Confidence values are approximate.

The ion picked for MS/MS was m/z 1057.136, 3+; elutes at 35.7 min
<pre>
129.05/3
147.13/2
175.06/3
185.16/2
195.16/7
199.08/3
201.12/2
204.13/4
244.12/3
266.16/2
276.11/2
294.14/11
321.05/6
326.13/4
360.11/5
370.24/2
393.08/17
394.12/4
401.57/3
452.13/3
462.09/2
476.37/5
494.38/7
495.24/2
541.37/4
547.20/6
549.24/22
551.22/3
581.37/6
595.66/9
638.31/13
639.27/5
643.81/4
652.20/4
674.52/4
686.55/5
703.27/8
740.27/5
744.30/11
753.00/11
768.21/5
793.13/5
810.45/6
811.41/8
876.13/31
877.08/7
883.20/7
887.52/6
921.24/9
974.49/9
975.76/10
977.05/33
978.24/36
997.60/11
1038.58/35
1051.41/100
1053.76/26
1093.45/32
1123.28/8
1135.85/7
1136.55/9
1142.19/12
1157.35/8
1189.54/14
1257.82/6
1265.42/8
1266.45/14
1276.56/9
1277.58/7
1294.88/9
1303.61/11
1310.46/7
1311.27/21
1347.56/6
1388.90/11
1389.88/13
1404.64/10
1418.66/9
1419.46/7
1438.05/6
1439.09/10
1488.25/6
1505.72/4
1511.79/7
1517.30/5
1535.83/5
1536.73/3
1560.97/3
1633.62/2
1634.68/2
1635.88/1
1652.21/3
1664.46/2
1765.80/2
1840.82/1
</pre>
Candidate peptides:
#1 HGVVTSGPGGEDPIDSQMGASTNSSNHPMSSK as its M+1 isotope [fair, 65%]
#2 HGVVTSGPGGEDPIDSQ[Deamidated]MGASTNSSNHPMSSK [speculative, 20%]
Deamidation and a 13C precursor both add about 1 Da.
From protein: Mediator of RNA polymerase II transcription subunit 1 (Med1, Q925J9); Residues: 1314-1345; Species: Mus musculus; Observed mass: 3168.386 Da (M+1 peak)
Assignments (first sequence): 147.13 = y1+, 321.05 = y3+, 452.13 = y4+, 549.24 = y5+, 887.52 = y8+, 974.49 = y9+, 1189.54 = y11+, 1276.56 = y12+, 1347.56 = y13+, 1404.64 = y14+, 876.13 = y17++, 1038.58 = y20++, 1266.45 = y25++, 1294.88 = y26++, 1388.90 = y28++, 1438.05 = y29++, 195.16 = b2+, 294.14 = b3+, 393.08 = b4+, 494.38 = b5+, 581.37 = b6+, 638.31 = b7+, 1093.45 = b12+, 547.20 = b12++, 1303.61 = b14+, 1418.66 = b15+, 1505.72 = b16+, 1633.62 = b17+, 1310.46 = b27++, 1511.79 = b31++, 129.05 = y1-H2O+, 276.11 = b3-H2O+, 744.30 = b16-H2O++, 266.16 = a3+, 595.66 = b13++ or y11++, 394.12 = b4+ M+1, 495.24 = b5+ M+1, 639.27 = b7+ M+1, 1277.58 = y12+ M+1, 1419.46 = b15+ M+1, 1634.68 = b17+ M+1

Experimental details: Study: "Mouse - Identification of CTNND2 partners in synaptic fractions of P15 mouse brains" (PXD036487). The sample was taken from Mus musculus. Cleavage enzyme: trypsin. The spectra come from Orbitrap Fusion, and fragmentation was by HCD. The fragment scans are low resolution (about ±0.5 m/z).